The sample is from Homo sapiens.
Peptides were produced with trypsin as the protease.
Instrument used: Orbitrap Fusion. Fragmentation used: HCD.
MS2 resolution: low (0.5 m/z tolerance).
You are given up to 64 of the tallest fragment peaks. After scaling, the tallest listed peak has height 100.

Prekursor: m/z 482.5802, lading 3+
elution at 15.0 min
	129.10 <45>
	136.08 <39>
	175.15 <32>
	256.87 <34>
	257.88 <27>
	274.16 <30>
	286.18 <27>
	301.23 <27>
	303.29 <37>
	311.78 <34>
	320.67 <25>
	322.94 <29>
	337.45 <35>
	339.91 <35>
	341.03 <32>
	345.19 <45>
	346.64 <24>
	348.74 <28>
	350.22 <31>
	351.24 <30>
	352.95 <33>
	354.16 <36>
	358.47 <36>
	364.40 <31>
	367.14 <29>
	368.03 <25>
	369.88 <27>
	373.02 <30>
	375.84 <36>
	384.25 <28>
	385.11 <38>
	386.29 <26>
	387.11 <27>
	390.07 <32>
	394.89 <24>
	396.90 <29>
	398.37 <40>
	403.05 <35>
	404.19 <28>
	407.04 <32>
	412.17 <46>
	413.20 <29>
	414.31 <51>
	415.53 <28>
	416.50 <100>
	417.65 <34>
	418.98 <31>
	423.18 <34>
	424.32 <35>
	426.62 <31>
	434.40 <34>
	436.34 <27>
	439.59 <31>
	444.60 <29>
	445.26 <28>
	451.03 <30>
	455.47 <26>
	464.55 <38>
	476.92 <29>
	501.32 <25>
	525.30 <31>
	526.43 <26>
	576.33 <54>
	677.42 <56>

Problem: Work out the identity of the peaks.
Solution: 175.15 [y1 +R]; 274.16 [y2 +V]; 345.19 [y3 +A]; 576.33 [y5 +C(cam)A]; 677.42 [y6 +T]; 286.18 [b2 +RE]; 414.31 [b3 +K]; 320.67 [b5(2+) +PE]; 394.89 [y7-H2O(2+)]; 129.10 [a1]; 476.92 [p-H2O(3+)]

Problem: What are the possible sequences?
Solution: REKPEETC(cam)AAVR (confidence 99%)

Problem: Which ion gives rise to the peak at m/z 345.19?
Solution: The peak at m/z 345.19 comes from y3, that is, the last 3 residues (AVR), charge 1+.